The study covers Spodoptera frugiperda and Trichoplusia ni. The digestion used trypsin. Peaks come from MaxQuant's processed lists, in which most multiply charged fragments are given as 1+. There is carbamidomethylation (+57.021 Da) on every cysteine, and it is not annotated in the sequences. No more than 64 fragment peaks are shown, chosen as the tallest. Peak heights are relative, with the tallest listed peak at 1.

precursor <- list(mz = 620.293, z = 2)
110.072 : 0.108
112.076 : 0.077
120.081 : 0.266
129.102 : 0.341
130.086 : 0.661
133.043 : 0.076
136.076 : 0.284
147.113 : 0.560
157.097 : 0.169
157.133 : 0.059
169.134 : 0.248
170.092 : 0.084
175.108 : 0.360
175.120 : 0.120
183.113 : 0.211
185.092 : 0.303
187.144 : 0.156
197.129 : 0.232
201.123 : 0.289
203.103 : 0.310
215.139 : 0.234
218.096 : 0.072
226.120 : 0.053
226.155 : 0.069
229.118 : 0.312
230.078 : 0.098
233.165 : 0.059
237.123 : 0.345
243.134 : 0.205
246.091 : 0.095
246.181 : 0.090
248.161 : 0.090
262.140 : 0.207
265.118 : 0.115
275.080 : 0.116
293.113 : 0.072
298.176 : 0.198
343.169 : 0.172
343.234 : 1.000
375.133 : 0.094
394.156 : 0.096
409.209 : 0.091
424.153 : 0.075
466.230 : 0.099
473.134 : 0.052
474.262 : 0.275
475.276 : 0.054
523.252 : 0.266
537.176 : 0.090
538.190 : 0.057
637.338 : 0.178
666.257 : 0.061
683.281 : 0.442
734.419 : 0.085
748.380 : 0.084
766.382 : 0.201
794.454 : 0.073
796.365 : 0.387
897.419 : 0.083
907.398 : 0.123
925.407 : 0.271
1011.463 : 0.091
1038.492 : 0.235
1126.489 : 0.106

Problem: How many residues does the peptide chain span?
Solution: Length: 10 residues.

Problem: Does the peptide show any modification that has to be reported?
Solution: No reportable modification.

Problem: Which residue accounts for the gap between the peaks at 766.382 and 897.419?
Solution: The residue matching the gap of 131.037 is methionine (M), residue mass 131.040.

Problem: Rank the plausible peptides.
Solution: LDNMEYMPVK 0.99

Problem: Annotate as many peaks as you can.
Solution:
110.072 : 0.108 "n/a"
112.076 : 0.077 "n/a"
120.081 : 0.266 "n/a"
129.102 : 0.341 "y1-H2O"
130.086 : 0.661 "y1-NH3"
133.043 : 0.076 "n/a"
136.076 : 0.284 "imm Y"
147.113 : 0.560 "y1"
157.097 : 0.169 "n/a"
157.133 : 0.059 "n/a"
169.134 : 0.248 "n/a"
170.092 : 0.084 "n/a"
175.108 : 0.360 "n/a"
175.120 : 0.120 "n/a"
183.113 : 0.211 "n/a"
185.092 : 0.303 "n/a"
187.144 : 0.156 "n/a"
197.129 : 0.232 "n/a"
201.123 : 0.289 "a2"
203.103 : 0.310 "n/a"
215.139 : 0.234 "n/a"
218.096 : 0.072 "n/a"
226.120 : 0.053 "n/a"
226.155 : 0.069 "n/a"
229.118 : 0.312 "b2"
230.078 : 0.098 "n/a"
233.165 : 0.059 "n/a"
237.123 : 0.345 "n/a"
243.134 : 0.205 "n/a"
246.091 : 0.095 "n/a"
246.181 : 0.090 "y2"
248.161 : 0.090 "n/a"
262.140 : 0.207 "n/a"
265.118 : 0.115 "n/a"
275.080 : 0.116 "n/a"
293.113 : 0.072 "n/a"
298.176 : 0.198 "n/a"
343.169 : 0.172 "n/a"
343.234 : 1.000 "y3"
375.133 : 0.094 "int(NME)"
394.156 : 0.096 "n/a"
409.209 : 0.091 "n/a"
424.153 : 0.075 "int(MEY)"
466.230 : 0.099 "n/a"
473.134 : 0.052 "n/a"
474.262 : 0.275 "n/a"
475.276 : 0.054 "n/a"
523.252 : 0.266 "n/a"
537.176 : 0.090 "n/a"
538.190 : 0.057 "n/a"
637.338 : 0.178 "y5"
666.257 : 0.061 "n/a"
683.281 : 0.442 "n/a"
734.419 : 0.085 "n/a"
748.380 : 0.084 "n/a"
766.382 : 0.201 "y6"
794.454 : 0.073 "n/a"
796.365 : 0.387 "n/a"
897.419 : 0.083 "y7"
907.398 : 0.123 "n/a"
925.407 : 0.271 "n/a"
1011.463 : 0.091 "y8"
1038.492 : 0.235 "n/a"
1126.489 : 0.106 "y9"

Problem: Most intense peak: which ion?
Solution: You are looking at y3 at m/z 343.234, which corresponds to the last 3 residues (PVK), charge 1+.

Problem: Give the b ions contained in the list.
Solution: b2.